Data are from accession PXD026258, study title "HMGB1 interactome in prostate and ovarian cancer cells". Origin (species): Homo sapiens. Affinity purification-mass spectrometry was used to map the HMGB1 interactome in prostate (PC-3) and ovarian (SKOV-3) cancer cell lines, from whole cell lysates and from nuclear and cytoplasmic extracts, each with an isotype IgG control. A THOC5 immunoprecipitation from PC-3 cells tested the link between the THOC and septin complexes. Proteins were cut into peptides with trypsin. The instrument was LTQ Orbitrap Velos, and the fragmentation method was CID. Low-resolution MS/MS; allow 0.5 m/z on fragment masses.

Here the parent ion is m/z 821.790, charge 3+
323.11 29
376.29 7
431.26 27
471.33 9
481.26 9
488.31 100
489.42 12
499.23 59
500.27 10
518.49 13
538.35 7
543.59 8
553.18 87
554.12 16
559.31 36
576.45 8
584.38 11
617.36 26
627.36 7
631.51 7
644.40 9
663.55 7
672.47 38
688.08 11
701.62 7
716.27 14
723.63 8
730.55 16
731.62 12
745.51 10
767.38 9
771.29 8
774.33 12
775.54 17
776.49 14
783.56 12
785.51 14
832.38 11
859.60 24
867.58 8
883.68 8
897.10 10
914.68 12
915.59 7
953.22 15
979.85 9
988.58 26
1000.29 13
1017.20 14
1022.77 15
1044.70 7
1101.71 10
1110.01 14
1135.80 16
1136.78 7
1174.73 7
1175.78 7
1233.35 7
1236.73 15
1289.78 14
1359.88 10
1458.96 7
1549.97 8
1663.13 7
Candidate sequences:
- VYLAAVLEYLTAEILELAGNAAR, secure, 99%
Molecular formula: C113H183N27O34
Cleavages seen: 15 of 22
Cleavage: one end was not made by the enzyme
Identified fragments: 431.26 y4, 488.31 y5, 559.31 y6, 672.47 y7, 914.68 y9, 867.58 y16++, 1044.70 y20++, 376.29 b3, 518.49 b5, 617.36 b6, 730.55 b7, 859.60 b8, 1022.77 b9, 1135.80 b10, 1236.73 b11, 1549.97 b14, 775.54 b14++, 1663.13 b15, 832.38 b15++, 953.22 b17++, 988.58 b18++, 1017.20 b19++, 1110.01 b21++, 471.33 y5-NH3, 783.56 y8-H2O, 1000.29 y19-H2O++, 1289.78 b12-H2O, 979.85 b18-H2O++, 489.42 y5 isotope, 915.59 y9 isotope, 1136.78 b10 isotope